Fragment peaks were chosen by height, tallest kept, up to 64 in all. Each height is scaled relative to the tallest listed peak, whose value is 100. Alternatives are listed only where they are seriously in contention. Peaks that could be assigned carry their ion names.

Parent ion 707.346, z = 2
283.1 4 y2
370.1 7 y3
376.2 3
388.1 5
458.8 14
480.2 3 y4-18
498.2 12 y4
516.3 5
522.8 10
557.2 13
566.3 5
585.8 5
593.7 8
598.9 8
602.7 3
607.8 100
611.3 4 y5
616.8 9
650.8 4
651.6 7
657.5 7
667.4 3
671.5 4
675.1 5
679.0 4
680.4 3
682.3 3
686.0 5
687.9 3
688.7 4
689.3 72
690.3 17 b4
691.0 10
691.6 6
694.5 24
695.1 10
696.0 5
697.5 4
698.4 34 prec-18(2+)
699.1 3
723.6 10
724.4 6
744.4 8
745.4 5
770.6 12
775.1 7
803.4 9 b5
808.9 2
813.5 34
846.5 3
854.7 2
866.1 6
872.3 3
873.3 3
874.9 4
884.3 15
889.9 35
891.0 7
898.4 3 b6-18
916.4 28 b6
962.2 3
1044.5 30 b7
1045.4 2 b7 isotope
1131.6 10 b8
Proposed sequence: [TMT6plex]-NC[Carbamidomethyl]GELLQSTY (high)
PTMs: a TMT 6/10/11-plex tag on the N-terminus and carbamidomethylation on C2
Calculated mass: 1412.6809 Da
Matched intensity: 23%
Cleavages seen: 5 of 9
Protein: Small ribosomal subunit protein mS29 (Dap3, A0A0G2K264)
Location: 162-171
Organism: Rattus norvegicus
Neutral mass: 1412.677 Da

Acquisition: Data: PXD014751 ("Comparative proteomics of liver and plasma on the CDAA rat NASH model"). The sample comes from Rattus norvegicus. Conditions of this sample: strain: Han Wistar (RjHan:WI); time: 12 weeks on diet; diet: CDAA and CSAA animals mixed in one TMT plex. The proteins had been digested by trypsin. MS/MS on Orbitrap Fusion Lumos, fragmentation by CID. The fragment scans are low resolution (about ±0.5 m/z).